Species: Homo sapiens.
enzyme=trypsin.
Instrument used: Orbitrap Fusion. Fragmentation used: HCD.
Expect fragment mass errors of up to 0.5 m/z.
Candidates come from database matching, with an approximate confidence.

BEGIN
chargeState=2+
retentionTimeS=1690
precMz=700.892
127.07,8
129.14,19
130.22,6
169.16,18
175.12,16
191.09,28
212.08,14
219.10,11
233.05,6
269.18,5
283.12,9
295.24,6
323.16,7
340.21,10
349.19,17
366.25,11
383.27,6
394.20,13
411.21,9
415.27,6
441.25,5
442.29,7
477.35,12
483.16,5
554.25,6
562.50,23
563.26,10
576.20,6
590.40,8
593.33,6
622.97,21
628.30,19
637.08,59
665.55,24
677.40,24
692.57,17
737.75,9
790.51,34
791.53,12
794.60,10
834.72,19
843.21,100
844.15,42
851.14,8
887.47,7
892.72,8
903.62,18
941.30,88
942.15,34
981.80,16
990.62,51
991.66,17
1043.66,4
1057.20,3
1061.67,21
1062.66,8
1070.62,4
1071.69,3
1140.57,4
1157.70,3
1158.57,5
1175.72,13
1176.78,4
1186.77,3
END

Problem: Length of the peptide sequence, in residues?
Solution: 14 residues.

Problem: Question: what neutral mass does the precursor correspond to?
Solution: In daltons, 1399.769, from (m/z − 1.00728) × 2.

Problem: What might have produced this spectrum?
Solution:
1. AGPNASIISLKSDK [confident]

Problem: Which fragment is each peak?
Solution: b2 (129.14) | b4-NH3 (323.16) | b4 (340.21) | y3 (349.19) | a5 (383.27) | b5-NH3 (394.20) | b5 (411.21) | y4 (477.35) | y5 (590.40) | b7-H2O (593.33) | y12++ (637.08) | y13++ (665.55) | y6 (677.40) | y7 (790.51) | y7 isotope (791.53) | y8 (903.62) | y9 (990.62) | y9 isotope (991.66) | y10-H2O (1043.66) | y10 (1061.67) | y10 isotope (1062.66) | y11-H2O (1157.70) | y11 (1175.72) | y11 isotope (1176.78)

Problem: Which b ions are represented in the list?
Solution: b2, b4 and b5.

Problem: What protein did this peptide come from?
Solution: RNA cytidine acetyltransferase (NAT10, Q9H0A0), residues 979 to 992.